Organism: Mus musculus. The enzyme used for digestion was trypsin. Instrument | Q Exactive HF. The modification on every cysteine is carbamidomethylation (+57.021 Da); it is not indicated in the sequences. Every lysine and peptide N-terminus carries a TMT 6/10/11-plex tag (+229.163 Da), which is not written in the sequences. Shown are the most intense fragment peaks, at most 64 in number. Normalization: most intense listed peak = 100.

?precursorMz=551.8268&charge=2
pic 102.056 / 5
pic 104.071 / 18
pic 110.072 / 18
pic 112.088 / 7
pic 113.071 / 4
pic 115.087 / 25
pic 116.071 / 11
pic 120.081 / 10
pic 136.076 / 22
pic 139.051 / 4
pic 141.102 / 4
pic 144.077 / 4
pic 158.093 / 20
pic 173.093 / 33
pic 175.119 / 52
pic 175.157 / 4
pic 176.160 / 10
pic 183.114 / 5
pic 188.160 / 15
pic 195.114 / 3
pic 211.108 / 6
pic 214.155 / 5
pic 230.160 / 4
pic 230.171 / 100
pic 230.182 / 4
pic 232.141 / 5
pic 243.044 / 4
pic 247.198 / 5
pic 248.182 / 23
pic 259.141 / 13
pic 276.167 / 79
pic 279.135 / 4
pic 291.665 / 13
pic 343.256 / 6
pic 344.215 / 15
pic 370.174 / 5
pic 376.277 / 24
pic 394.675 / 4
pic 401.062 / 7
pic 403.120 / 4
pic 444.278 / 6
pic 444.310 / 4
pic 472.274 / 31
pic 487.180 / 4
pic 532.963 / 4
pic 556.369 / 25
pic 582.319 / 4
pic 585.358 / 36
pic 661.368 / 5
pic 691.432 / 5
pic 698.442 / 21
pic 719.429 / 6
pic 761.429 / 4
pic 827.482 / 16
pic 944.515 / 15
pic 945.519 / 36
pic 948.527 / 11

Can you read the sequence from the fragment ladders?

Precursor at m/z 551.8268 and 2+, hence neutral mass 1101.639 Da.

From a start of one proton (1.007), the b ions read from the N-terminal end:
b1 344.215: +343.208 = N with the terminal +229.16
b2 472.274: +128.059 = Q
b3 585.358: +113.084 = L/I
b4 698.442: +113.084 = L/I
b5 827.482: +129.040 = E
From the end of the b ladder to the whole peptide (MH+, less water): 257.15 = perhaps R + T (order unknown)

Reading, N- to C-terminus: NQLLE[gap 257.15] (unresolved stretches are given as masses). Read L as L or I.

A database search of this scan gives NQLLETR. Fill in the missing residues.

Gap 257.15 -> TR (257.149)
Calculated mass 1101.635 Da; observed 1101.639 Da.

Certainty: secure, 98%
Peak annotations: imm E 102.056 | imm R-NH3 112.088 | y1-NH3 158.093 | y1 175.119 | tag ion 230.171 | y2-NH3 259.141 | y2 276.167 | b1 344.215 | a2 444.278 | b2 472.274 | b3 585.358 | b4 698.442 | b5 827.482